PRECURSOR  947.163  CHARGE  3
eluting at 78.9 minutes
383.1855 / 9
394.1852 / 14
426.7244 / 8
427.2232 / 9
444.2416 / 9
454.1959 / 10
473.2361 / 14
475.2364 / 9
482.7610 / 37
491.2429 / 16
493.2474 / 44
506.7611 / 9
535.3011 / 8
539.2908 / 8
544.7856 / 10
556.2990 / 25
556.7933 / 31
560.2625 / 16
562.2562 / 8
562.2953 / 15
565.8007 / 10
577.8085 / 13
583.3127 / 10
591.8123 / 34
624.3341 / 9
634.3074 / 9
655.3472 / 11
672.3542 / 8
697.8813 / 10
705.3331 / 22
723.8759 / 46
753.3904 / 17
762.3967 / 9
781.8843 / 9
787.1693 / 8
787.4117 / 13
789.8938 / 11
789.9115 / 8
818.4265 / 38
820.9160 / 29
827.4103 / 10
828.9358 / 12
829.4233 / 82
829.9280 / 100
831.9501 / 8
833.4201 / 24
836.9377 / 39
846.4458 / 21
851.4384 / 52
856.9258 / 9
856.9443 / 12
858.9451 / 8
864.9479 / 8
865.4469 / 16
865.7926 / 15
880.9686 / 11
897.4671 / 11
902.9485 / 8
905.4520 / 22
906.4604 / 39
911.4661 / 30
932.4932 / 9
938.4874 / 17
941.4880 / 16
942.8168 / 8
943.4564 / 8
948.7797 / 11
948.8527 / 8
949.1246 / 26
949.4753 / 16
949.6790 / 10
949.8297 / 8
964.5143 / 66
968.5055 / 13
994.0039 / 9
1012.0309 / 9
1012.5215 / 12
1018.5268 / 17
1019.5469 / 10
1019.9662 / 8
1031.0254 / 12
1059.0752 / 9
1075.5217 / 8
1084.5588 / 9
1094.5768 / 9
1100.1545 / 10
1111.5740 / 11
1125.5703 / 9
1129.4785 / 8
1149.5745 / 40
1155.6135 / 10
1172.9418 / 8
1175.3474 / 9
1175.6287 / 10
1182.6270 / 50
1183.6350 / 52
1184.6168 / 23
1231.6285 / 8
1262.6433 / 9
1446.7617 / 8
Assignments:
394.1852 → b_4
473.2361 → y_4-H2O
475.2364 → b_5-H2O
482.7610 → b_10 2+
491.2429 → y_4
493.2474 → b_5
556.2990 → b_11 2+
583.3127 → b_12-NH3 2+
591.8123 → b_12 2+
705.3331 → y_6
723.8759 → y_13 2+
762.3967 → b_8-H2O
818.4265 → y_7
820.9160 → y_15-NH3 2+
829.4233 → y_15 2+
829.9280 → y_15 2+ isotope
833.4201 → b_9-H2O
836.9377 → b_17-H2O 2+
851.4384 → b_9
864.9479 → y_16 2+
865.4469 → y_16 2+ isotope
902.9485 → b_18-NH3 2+
905.4520 → y_8
911.4661 → b_18 2+
938.4874 → y_17 2+
941.4880 → precursor-NH3 3+
964.5143 → b_10
1018.5268 → y_9
1059.0752 → b_21-H2O 2+
1094.5768 → b_11-NH3
1111.5740 → b_11
1125.5703 → b_22 2+
1149.5745 → y_10
1182.6270 → b_12
1183.6350 → b_12 isotope
1262.6433 → y_11
1446.7617 → y_13
Plausible peptides:
#1 AHNAVVTSAIFAPNPSLMLSLDVQSEK (confidence 99%)
Modifications: none | Matched intensity: 59% | Cleavages seen: 15 of 26 | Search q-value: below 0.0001 | Protein match: WD repeat-containing protein 44 (WDR44, Q5JSH3) | Species: Homo sapiens | Stretches of unproven order: A1-A4, V6-A9, P13-N14, P15-S16, Q24-K27

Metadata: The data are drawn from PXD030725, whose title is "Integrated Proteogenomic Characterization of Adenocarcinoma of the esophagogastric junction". The sample is from Homo sapiens. Sample details: material: esophagogastric junction tissue. The protease here was trypsin. Spectra were acquired on autoflex.